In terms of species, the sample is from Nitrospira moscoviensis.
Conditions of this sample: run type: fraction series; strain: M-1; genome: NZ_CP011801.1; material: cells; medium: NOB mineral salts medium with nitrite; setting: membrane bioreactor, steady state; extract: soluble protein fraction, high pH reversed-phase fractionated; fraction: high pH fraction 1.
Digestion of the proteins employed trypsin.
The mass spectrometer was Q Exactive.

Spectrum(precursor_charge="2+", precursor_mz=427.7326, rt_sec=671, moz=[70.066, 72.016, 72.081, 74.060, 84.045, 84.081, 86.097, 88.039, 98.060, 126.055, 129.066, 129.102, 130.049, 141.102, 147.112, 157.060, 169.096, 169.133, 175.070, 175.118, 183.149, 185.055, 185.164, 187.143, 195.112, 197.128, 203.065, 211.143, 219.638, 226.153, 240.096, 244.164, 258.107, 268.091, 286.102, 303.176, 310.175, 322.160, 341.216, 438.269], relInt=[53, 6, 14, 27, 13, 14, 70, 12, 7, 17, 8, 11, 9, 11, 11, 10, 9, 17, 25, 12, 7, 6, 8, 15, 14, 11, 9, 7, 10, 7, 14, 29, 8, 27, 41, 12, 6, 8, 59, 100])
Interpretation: DSTIPPPK
Match probability: 99%
Modified residues: none
Formula: C38H63N9O13
Theoretical neutral mass: 853.4545 Da
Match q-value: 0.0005
Measured neutral mass: 853.451 Da
Residues the ladder does not order: D1-S2, T3-I4
Marked peaks:
ion	m/z
y1	147.11
y2	244.16
y3	341.22
y4	438.27
y4^2+	219.64
b2	203.07
y1-H2O	129.10
y2-H2O	226.15
b2-H2O	185.06
b3-H2O	286.10
a1	88.04
a2	175.07
int(IP-CO)	183.15
int(PP)	195.11
int(IP)	211.14
immonium P	70.07
immonium T	74.06
immonium K-NH3	84.08
immonium L/I	86.10